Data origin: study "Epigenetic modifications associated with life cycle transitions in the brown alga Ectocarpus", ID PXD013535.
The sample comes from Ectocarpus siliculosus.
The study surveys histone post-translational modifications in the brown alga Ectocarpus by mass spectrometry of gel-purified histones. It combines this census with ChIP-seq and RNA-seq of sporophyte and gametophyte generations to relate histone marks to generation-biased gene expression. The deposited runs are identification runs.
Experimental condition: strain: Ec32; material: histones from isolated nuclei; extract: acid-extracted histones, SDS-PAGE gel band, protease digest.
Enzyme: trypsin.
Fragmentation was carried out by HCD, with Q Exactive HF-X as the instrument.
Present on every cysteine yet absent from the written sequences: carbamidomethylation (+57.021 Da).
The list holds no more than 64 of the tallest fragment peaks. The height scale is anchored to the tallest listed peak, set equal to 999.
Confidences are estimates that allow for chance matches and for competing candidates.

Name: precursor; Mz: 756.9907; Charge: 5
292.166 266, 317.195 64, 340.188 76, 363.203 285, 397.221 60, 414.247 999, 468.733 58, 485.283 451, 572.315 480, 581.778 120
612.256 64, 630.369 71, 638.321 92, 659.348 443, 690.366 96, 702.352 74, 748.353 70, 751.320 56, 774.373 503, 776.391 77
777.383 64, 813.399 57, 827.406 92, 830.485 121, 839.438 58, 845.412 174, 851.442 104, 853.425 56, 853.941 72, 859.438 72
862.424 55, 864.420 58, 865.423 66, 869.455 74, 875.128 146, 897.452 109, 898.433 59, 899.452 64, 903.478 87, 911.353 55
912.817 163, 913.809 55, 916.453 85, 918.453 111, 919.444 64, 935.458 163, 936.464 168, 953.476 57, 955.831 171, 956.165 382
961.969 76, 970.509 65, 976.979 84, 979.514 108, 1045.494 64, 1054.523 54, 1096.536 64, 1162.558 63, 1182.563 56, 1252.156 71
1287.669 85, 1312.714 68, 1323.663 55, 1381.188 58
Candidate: YKAPGITVIGVNVPHEDFKSQAEAALEAADSSAPAAR (confidence 90%)
Theoretical neutral mass: 3779.9119 Da; Error: +1.4 ppm; Intensity explained: 62%; Bond coverage: 14 of 36; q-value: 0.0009; Taxon: Ectocarpus siliculosus; Neutral mass: 3779.917 Da; Stretches of unproven order: Y1-K2, P4-V8, I9-A24, A35-R37
Fragment assignments:
- y3 +AAR, 317.20
- y4 +P, 414.25
- y5 +A, 485.28
- y6 +S, 572.32
- y7 +S, 659.35
- y8 +D, 774.37
- y9 +A, 845.41
- y10 +A, 916.45
- y11 +E, 1045.49
- b2 +YK, 292.17
- b3 +A, 363.20
- b8, 830.49
- b24+++, 851.44
- b25+++ +A, 875.13
- b26+++ +L, 912.82
- b27+++ +E, 955.83
- b28+++ +A, 979.51
- y4-NH3, 397.22
- y9-H2O, 827.41
- y10-H2O, 898.43
- b27+++ isotope, 956.17